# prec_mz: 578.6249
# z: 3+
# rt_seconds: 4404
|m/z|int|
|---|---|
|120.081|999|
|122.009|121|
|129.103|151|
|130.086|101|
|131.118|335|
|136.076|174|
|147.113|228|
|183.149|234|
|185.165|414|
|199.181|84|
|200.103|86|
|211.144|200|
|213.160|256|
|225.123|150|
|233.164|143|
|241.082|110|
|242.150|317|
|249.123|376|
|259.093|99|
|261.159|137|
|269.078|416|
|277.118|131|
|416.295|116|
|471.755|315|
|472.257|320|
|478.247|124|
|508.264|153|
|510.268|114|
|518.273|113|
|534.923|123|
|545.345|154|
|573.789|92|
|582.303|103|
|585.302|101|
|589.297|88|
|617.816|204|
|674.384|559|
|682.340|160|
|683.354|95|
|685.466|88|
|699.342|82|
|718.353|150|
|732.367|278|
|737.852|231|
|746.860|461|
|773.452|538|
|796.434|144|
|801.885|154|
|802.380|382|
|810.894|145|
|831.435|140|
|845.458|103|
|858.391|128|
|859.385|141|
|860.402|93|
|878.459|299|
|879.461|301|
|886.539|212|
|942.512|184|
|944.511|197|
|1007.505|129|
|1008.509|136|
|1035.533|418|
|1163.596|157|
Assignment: IQEEAQC(+45.99)LVEELRK (0.99)
Modifications: methylthio (MMTS) blocking on C7
Elemental formula: C72H124N20O25S2
Calculated monoisotopic mass: 1732.8488 Da
Share of listed intensity explained: 39%
Bonds covered: 12 of 13
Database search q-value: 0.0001
Precursor neutral mass: 1732.853 Da
Residues whose order the peaks leave open: L12-R13
Fragment matches: 129.10 = y1-H2O | 130.09 = y1-NH3 | 147.11 = y1 | 225.12 = b2-NH3 | 242.15 = b2 | 416.30 = y3 | 518.27 = y8++ | 545.35 = y4 | 573.79 = y9-NH3++ | 582.30 = y9++ | 617.82 = y10++ | 674.38 = y5 | 682.34 = y11++ | 699.34 = b6 | 737.85 = y12-H2O++ | 746.86 = y12++ | 773.45 = y6 | 801.89 = y13-H2O++ | 802.38 = y13-NH3++ | 810.89 = y13++ | 886.54 = y7 | 1035.53 = y8 | 1163.60 = y9

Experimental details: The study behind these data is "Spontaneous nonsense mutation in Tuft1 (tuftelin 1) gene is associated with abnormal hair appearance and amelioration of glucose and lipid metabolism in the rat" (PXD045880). The sample was obtained from Rattus norvegicus. Liver powder solubilised in 1% SDS, reduced with TCEP, alkylated with MMTS, SP4 cleanup, Lys-C/trypsin digestion, C18 desalting; 50 cm C18 nanoLC, 120 min gradient, Orbitrap Exploris 480 DDA with FAIMS (-40/-60 V). Protease: trypsin. Data were collected with HCD fragmentation on Orbitrap Exploris 480.